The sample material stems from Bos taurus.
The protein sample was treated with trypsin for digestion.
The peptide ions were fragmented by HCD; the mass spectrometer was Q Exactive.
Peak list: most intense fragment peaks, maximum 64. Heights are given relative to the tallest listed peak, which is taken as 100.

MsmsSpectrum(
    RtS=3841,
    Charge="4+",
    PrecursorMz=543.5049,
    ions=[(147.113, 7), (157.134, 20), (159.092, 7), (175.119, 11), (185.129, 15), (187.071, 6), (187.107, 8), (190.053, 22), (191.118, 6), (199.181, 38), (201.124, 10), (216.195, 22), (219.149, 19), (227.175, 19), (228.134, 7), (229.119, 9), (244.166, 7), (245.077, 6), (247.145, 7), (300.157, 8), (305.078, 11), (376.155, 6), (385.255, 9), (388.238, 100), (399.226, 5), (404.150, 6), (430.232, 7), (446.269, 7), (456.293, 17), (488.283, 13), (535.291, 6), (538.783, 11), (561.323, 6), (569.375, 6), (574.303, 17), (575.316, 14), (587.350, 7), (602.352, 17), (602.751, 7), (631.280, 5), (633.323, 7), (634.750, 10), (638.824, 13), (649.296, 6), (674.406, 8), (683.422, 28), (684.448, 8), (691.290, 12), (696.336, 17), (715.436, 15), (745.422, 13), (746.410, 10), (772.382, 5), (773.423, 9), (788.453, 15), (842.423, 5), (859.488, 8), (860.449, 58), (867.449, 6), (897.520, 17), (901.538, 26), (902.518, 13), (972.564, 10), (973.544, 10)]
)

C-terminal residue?
It is arginine (R).

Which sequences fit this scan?
  VEAWYMDEAADDPRLPHR (0.99)

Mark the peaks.
y1+ = 175.119 | y6++ = 388.238 | y9++ = 538.783 | y10++ = 574.303 | y11++ = 638.824 | y12++ = 696.336 | b2+ = 229.119 | b3+ = 300.157 | b5+ = 649.296 | b5-H2O+ = 631.280 | a2+ = 201.124 | immonium W = 159.092
Likely co-fragmented peptide: DALNIETAIK, charge 2, m/z 544.30; its peaks: y1+ = 147.113 | b2+ = 187.071 | y5+ = 561.323 | y6+ = 674.406 | y7+ = 788.453 | y8+ = 901.538